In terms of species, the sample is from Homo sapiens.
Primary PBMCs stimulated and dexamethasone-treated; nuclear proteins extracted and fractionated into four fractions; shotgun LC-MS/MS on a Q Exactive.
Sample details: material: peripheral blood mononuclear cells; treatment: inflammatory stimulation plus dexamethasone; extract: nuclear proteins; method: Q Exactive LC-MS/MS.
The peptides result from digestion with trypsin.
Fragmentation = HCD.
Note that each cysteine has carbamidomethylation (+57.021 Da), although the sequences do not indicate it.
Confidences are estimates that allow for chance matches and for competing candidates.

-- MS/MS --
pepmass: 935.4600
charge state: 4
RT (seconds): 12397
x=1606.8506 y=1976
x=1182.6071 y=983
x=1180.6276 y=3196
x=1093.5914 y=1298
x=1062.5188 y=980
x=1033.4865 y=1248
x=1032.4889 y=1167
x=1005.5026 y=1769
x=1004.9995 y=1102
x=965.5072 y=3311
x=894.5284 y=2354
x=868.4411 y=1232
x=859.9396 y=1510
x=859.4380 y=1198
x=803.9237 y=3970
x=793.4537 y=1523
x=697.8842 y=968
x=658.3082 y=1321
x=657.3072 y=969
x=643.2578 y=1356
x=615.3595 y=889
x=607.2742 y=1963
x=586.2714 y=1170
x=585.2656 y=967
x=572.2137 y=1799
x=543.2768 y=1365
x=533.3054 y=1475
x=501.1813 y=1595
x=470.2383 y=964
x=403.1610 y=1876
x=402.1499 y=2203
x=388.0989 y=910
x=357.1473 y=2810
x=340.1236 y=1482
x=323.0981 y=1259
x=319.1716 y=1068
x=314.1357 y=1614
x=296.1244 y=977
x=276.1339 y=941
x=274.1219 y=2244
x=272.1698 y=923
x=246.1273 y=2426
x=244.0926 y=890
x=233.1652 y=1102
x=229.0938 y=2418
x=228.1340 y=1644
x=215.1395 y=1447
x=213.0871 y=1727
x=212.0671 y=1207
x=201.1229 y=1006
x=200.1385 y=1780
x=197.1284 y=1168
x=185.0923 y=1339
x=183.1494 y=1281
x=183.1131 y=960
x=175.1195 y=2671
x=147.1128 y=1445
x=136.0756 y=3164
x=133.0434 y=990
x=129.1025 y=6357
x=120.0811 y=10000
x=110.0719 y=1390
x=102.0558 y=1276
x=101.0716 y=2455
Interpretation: NNQLDPTSKEDFLN(+0.98)ICIEPDTISKGDFITIGSR (0.80); alternatively NNQLDPTSKEDFLNICIEPDTISKGDFITIGSR via the M+1 peak (0.10)
The extra dalton could be deamidation or an isotope peak.
Protein's organism: Homo sapiens
Precursor neutral mass: 3737.811 Da
Identified fragments for the first candidate: 120.0811 is imm(F) | 803.9237 is y15++ | 965.5072 is y9 | 1180.6276 is y11 | 357.1473 is b3 | 175.1195 is y1 | 101.0716 is imm(Q) | 246.1273 is int. IC-CO | 229.0938 is b2 | 274.1219 is int. IC | 1606.8506 is y15 | 403.1610 is int. CIE | 1005.5026 is y18++ iso1 | 213.0871 is int. DP | 314.1357 is int. DPT | 793.4537 is y7 | 859.9396 is y16-NH3++ | 340.1236 is b3-NH3 | 533.3054 is y5 | 215.1395 is int. TI | 543.2768 is int. PTSKE | 185.0923 is int. DP-CO | 1093.5914 is y10 | 102.0558 is imm(E) | 868.4411 is y16++ | 212.0671 is b2-NH3 | 859.4380 is y16-H2O++ | 197.1284 is int. TI-H2O | 1004.9995 is y18++ | 319.1716 is y3 | 201.1229 is int. IS | 133.0434 is imm(C(cam)) | 296.1244 is int. DPT-H2O | 697.8842 is y13++ | 585.2656 is b5 | 470.2383 is b4 | 183.1131 is int. IS-H2O